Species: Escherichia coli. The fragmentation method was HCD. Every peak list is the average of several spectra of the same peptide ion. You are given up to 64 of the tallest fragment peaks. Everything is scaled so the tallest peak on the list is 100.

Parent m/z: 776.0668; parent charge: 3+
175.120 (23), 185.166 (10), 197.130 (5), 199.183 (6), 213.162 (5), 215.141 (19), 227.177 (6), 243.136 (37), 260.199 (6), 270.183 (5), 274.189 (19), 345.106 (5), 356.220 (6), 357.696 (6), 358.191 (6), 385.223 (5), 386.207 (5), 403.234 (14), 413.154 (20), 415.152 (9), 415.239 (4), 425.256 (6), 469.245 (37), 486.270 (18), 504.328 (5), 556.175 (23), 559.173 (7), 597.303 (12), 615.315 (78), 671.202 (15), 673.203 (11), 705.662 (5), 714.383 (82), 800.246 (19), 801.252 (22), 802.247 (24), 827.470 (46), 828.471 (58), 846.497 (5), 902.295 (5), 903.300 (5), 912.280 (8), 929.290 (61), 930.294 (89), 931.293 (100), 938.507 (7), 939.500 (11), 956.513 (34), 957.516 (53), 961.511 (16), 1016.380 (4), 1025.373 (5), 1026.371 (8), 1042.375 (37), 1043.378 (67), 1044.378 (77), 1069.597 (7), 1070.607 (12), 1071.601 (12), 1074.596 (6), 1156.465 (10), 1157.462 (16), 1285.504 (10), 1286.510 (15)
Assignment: IITHPNFNGNT(carb)LDNDIMLIK
Certainty: fairly confident
Mods: carbamylation on T11
Theoretical neutral mass: 2325.1787 Da
Cleavages seen: 5 of 19
Order not fixed by the main ion series: T3-T11, D13-I16, M17-L18, I19-K20
Peak assignments: a2 at 199.183, b2 at 227.177, y2 at 260.199, y4 at 504.328, y7-H2O at 828.471, y8 at 961.511, y9 at 1074.596